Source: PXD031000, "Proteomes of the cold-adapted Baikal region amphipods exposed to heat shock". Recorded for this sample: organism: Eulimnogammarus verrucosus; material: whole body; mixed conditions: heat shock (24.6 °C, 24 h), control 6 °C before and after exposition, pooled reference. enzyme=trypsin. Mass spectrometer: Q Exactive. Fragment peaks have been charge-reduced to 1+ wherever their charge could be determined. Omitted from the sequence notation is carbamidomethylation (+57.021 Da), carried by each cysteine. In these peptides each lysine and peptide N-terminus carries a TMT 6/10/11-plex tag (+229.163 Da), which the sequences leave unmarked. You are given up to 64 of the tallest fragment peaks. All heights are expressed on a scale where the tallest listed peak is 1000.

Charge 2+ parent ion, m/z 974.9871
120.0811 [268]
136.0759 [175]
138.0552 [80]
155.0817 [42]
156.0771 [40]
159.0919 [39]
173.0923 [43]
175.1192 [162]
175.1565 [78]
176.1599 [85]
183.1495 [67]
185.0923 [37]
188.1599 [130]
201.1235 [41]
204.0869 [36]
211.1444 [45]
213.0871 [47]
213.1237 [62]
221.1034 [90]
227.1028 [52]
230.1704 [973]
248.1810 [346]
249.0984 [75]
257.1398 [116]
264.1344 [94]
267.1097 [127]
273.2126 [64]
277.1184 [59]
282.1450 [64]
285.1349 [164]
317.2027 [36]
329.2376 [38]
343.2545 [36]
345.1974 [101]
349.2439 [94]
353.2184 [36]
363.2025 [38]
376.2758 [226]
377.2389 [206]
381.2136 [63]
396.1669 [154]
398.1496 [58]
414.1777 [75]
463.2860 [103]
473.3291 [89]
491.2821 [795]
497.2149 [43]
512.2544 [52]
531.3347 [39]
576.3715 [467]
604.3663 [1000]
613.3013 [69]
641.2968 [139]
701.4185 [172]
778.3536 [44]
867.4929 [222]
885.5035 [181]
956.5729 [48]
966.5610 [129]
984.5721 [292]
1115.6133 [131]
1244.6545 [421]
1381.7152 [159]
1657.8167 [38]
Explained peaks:
377.2389: b1
491.2821: b2
604.3663: b3
701.4185: b4
885.5035: b6
984.5721: b7
1115.6133: b8
1244.6545: b9
1381.7152: b10
1657.8167: b12
173.0923: y2-H2O
778.3536: y14-NH3++
867.4929: b6-H2O
966.5610: b7-H2O
349.2439: a1
463.2860: a2
576.3715: a3
956.5729: a7
183.1495: int(LP-CO)
185.0923: int(PS)
211.1444: int(LP)
249.0984: int(EH-H2O)
257.1398: int(HF-CO)
264.1344: int(PPS-H2O)
267.1097: int(EH)
277.1184: int(FE)
282.1450: int(PPS)
285.1349: int(HF)
381.2136: int(PPSV)
396.1669: int(EHF-H2O)
398.1496: int(MEH)
414.1777: int(EHF)
497.2149: int(VMEH)
512.2544: int(PPSVM)
641.2968: int(PPSVME)
120.0811: Imm-F
230.1704: tag ion
Suggested sequence: FNLPPSVMEHFETAT (confidence 0.99)
Monoisotopic mass: 1947.9603 Da
Mass error: -0.4 ppm
Explained intensity: 76%
Neutral mass: 1947.960 Da
Order not fixed by the main ion series: P5-S6, F11-E12, T13-T15